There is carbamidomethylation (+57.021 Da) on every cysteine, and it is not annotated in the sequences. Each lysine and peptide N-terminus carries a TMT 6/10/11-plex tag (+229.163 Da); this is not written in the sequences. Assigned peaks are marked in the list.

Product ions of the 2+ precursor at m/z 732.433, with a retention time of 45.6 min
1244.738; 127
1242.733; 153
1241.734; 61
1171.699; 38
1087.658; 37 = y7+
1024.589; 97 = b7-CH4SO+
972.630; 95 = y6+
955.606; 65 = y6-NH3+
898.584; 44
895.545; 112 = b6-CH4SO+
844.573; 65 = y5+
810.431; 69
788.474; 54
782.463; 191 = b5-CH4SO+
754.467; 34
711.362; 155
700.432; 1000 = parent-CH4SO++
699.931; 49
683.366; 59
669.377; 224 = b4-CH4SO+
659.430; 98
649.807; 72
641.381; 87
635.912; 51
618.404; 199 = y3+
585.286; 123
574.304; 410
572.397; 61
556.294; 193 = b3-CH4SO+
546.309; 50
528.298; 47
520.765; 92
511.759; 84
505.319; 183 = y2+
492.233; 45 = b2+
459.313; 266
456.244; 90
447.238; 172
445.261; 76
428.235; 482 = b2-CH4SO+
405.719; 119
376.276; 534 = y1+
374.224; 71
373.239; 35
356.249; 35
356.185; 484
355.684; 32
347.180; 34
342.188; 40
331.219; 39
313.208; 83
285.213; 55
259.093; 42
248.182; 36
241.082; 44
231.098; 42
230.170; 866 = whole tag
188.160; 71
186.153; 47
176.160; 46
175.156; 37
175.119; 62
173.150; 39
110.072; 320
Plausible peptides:
1. M[+15.9949]DQLLLEK [90%]
Explained intensity: 50%
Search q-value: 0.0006
Organism: Mus musculus
Observed mass: 1462.851 Da
Order taken from the database: none

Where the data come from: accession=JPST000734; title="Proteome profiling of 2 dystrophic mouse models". This one is from Mus musculus. Recorded for this sample: strain: C57BL/6 background; material: tibialis anterior muscle; health: mixed: healthy and Duchenne muscular dystrophy models; time: 16 weeks of age; multiplexed genotypes: wild type, mdx, mdx52 (3 mice each); fraction: IEF fraction 39. The protein sample was treated with trypsin for digestion. Data were collected with HCD fragmentation on Q Exactive.